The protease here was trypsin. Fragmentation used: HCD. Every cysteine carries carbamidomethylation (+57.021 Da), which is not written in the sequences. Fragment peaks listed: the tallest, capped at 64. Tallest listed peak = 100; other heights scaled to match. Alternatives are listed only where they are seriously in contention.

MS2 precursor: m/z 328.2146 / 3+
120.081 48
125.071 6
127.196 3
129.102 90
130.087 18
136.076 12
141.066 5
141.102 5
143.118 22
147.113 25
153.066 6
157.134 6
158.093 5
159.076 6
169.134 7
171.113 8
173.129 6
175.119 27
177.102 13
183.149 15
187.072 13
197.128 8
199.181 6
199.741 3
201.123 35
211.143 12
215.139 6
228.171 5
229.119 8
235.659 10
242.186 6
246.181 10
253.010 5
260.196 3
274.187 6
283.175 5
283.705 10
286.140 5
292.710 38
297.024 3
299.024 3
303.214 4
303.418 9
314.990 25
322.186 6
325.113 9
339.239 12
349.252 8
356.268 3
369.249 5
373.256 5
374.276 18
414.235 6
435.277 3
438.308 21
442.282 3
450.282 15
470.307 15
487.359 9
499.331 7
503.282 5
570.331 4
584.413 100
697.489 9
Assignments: 147.113: y1 +K; 246.181: y2 +V; 374.276: y3 +K; 487.359: y4 +I; 584.413: y5 +P; 292.710: y5 2+; 697.489: y6 +I; 349.252: y6 2+; 442.282: y8 2+ +AD; 171.113: b2 +VA; 286.140: b3 +D; 129.102: y1-H2O; 130.087: y1-NH3; 228.171: y2-H2O; 356.268: y3-H2O; 143.118: a2; 339.239: PIK internal; 438.308: PIKV internal
Peptide: VADIPIKVK [confident, 99%]
Modified residues: none | Molecular formula: C46H83N11O12 | Measured neutral mass: 981.622 Da